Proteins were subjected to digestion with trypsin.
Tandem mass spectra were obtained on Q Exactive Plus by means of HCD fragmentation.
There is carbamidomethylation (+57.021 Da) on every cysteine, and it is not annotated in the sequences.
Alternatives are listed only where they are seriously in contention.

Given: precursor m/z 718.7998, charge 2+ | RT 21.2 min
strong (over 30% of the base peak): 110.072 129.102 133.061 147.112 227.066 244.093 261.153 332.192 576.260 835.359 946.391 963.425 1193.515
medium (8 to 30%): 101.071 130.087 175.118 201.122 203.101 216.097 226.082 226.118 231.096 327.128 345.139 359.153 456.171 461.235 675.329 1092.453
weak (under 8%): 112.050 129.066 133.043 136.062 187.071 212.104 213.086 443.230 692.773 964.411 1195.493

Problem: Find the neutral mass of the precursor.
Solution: 1435.585 Da, where the mass equals 2 times (m/z − 1.00728).

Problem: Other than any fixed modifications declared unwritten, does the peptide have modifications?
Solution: No reportable modification.

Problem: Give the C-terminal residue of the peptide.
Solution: Lysine, K.

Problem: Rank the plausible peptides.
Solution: DQTEQCVDEANK
P(correct): 99%

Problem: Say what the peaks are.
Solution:
y1	147.112
y2	261.153
y3	332.192
y4	461.235
y5	576.260
y6	675.329
y7	835.359
y8	963.425
y9	1092.453
y10	1193.515
b2	244.093
b3	345.139
y1-18	129.102
y1-17	130.087
y4-18	443.230
y8-17	946.391
b2-18	226.082
b2-17	227.066
b3-18	327.128
b4-18	456.171
a2	216.097
int TE-28	203.101
int TE-18	213.086
int TE	231.096
int QTE	359.153
imm. Q	101.071
imm. C(cam)	133.043

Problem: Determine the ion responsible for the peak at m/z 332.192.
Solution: Ion: y3. m/z: 332.192. Corresponds to the last 3 residues (ANK), charge 1+.